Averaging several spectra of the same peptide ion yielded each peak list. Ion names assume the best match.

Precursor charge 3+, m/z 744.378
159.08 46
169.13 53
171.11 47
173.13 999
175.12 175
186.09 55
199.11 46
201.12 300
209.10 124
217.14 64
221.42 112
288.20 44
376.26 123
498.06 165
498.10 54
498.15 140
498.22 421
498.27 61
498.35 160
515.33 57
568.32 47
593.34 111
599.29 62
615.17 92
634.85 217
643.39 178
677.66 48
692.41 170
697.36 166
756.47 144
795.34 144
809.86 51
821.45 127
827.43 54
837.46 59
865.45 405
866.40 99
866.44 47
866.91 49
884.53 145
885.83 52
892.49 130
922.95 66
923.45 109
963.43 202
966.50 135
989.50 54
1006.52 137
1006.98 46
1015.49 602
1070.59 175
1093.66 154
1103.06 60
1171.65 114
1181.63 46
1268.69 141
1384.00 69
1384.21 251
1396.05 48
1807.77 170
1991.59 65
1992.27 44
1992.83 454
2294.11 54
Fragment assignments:
- y1 +R, 175.12
- y2 +L, 288.20
- y4 +NI, 515.33
- y5 +Q, 643.39
- y6 +L, 756.47
- y7 +Q, 884.53
- y9 +GE, 1070.59
- y10 +T, 1171.65
- y11 +P, 1268.69
- y11 2+, 634.85
- b2 +SA, 159.08
- b7, 795.34
- b9 +PA, 963.43
- b6-H3PO4, 568.32
- b7-H3PO4, 697.36
- b9-H3PO4, 865.45
- b9-H3PO4 iso1, 866.44
First choice: SAS[Phospho]RLAEPAPTGEQLQNILR - 75%; or S[Phospho]ASRLAEPAPTGEQLQNILR - 20%
Localization is not certain.

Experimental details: The sample material stems from Escherichia coli. The peptide ions were fragmented by HCD.